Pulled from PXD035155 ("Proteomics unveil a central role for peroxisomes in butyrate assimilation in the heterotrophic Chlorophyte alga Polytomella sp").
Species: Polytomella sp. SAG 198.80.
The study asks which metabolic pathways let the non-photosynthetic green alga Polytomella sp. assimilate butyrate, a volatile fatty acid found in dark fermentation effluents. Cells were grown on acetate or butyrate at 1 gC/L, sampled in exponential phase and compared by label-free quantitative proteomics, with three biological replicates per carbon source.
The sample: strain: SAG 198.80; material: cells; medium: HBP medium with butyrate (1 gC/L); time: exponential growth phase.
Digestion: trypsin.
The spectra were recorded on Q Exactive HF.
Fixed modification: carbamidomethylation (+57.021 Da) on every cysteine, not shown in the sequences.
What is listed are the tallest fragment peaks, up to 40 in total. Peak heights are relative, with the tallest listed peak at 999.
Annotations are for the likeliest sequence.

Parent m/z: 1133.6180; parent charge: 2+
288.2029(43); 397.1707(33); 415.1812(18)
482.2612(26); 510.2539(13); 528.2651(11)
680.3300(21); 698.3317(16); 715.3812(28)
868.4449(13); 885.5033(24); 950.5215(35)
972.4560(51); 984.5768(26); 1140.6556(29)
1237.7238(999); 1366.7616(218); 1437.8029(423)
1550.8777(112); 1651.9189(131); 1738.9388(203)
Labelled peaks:
288.2029,y2+ +LR
885.5033,y7+
984.5768,y8+ +V
1140.6556,y10+ +GV
1237.7238,y11+ +P
1366.7616,y12+ +E
1437.8029,y13+ +A
1550.8777,y14+ +L
1651.9189,y15+ +T
1738.9388,y16+ +S
415.1812,b4+
528.2651,b5+ +I
397.1707,b4-H2O+
510.2539,b5-H2O+
698.3317,b7-H2O+
Candidate sequences:
- ELGDISTLAEPGVVQQLIDLR: very strong
Modified residues: none
Formula: C99H168N26O34
Theoretical neutral mass: 2265.2216 Da
Matched intensity: 93%
Cleavages seen: 11 of 20
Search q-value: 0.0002
Measured neutral mass: 2265.221 Da
Order not fixed by the main ion series: E1-D4, G12-V13, Q15-D19, L20-R21